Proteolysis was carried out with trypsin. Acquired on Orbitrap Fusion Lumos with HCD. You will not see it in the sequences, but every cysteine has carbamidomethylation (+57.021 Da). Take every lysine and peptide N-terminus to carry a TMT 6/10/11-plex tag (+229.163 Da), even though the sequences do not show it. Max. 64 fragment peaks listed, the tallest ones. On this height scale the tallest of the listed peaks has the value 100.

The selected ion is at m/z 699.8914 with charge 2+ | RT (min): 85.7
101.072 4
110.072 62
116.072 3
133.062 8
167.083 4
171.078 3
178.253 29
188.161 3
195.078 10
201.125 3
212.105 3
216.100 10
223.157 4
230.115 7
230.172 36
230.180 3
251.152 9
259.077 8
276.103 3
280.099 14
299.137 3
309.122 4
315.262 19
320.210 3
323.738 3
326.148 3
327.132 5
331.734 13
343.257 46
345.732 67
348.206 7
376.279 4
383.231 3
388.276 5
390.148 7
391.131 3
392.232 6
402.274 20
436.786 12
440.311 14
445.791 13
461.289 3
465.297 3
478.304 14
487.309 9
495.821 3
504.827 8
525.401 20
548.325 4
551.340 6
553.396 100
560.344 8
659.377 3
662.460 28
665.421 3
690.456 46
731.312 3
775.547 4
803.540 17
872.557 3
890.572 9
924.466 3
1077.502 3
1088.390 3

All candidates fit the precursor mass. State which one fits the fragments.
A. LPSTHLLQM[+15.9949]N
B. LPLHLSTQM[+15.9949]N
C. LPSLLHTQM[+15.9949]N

B (LPLHLSTQM[+15.9949]N).

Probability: 99%
Peak assignments:
ion	m/z
imm. Q	101.072
imm. H	110.072
y1	133.062
int. LS	201.125
int. TQ-H2O	212.105
y2-CH4SO	216.100
int. LH-CO	223.157
int. TQ	230.115
whole tag	230.172
int. LH	251.152
int. QM[+15.9949]	276.103
y2	280.099
a1	315.262
b1	343.257
int. PLH	348.206
y3-H2O	390.148
y3-NH3	391.131
b5++	402.274
b6-H2O++	436.786
b2	440.311
b6++	445.791
int. PLHL	461.289
b7-H2O++	487.309
a3	525.401
int. PLHLS	548.325
b8-H2O++	551.340
b3	553.396
b8++	560.344
a4	662.460
b4	690.456
a5	775.547
b5	803.540
b6-H2O	872.557
b6	890.572